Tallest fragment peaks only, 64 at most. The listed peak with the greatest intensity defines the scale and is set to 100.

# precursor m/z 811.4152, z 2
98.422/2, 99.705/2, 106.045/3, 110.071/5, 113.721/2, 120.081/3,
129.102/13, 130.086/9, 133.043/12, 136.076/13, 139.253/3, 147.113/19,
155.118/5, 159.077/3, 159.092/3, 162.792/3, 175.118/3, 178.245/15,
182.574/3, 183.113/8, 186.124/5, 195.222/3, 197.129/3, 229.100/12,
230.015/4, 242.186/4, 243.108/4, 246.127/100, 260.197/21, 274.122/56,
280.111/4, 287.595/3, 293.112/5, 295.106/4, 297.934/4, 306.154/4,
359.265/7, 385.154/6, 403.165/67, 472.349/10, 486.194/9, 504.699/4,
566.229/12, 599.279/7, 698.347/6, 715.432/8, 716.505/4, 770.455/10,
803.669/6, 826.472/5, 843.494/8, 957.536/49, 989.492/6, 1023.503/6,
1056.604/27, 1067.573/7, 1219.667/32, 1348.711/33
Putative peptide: C(cam)LEYVNQNELVLK [0.99]
Molecular formula: C71H116N18O23S | Bond coverage: 10 of 12 | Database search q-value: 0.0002 | Termini: one end was not made by the enzyme
Peak assignments:
246.13	a2
403.17	b3
274.12	b2
957.54	y8
1348.71	y11
1219.67	y10
1056.60	y9
260.20	y2
147.11	y1
136.08	immonium Y
129.10	y1-H2O
133.04	a1
566.23	b4
472.35	y4
130.09	y1-NH3
486.19	int. NQNE
843.49	y7
715.43	y6
359.27	y3
385.15	b3-H2O
293.11	int. EY
826.47	y7-NH3
242.19	y2-H2O
243.11	int. NQ

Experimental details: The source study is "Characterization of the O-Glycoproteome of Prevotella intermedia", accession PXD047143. Taxon: Prevotella intermedia ATCC 25611 = DSM 20706. Sample conditions: strain: ATCC 25611. The digestion used trypsin. MS instrument: Orbitrap Fusion Lumos.